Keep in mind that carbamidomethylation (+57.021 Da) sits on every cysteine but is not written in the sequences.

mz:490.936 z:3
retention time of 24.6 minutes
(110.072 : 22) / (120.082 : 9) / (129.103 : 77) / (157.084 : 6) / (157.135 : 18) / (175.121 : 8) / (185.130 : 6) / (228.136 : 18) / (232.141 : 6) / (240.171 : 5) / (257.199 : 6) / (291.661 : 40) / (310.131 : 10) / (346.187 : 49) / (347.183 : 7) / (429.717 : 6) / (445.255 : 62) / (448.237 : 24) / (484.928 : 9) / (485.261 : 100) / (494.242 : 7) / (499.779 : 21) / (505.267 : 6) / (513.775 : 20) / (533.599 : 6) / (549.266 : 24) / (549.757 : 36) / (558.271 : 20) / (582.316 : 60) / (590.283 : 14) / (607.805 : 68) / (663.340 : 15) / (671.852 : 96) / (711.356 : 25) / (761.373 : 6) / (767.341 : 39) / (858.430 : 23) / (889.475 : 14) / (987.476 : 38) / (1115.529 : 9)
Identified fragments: y1 +R = 175.12 | y2 +G = 232.14 | y3 +N = 346.19 | y4 +V = 445.26 | y5 +H = 582.32 | y5^2+ = 291.66 | y6 +E = 711.36 | y7 +F = 858.43 | y7^2+ = 429.72 | y8 +E = 987.48 | y8^2+ = 494.24 | y9 +Q = 1115.53 | y9^2+ = 558.27 | y10^2+ +V = 607.81 | y11^2+ +K = 671.85 | y11^3+ = 448.24 | b2 +KK = 257.20 | b2^2+ = 129.10 | b7 = 889.48 | b8^2+ +H = 513.78 | y9-18^2+ = 549.27 | y9-17^2+ = 549.76 | y11-17^2+ = 663.34 | b2-17 = 240.17 | b8-17^2+ = 505.27 | prec-18^3+ = 484.93 | prec-17^3+ = 485.26 | int VQ = 228.14 | imm. H = 110.07 | imm. F = 120.08
Likeliest peptide: KKVQEFEHVNGR
Confidence: 0.99
Mods: none | Molecular formula: C64H103N21O19 | Calculated monoisotopic mass: 1469.7739 Da | Protein: Chromodomain-helicase-DNA-binding protein 4 (CHD4, Q14839) | Location: 1504-1515 | Measured neutral mass: 1469.786 Da

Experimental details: Sample: Homo sapiens. For digestion, trypsin was used. Note that fragmentation was by HCD.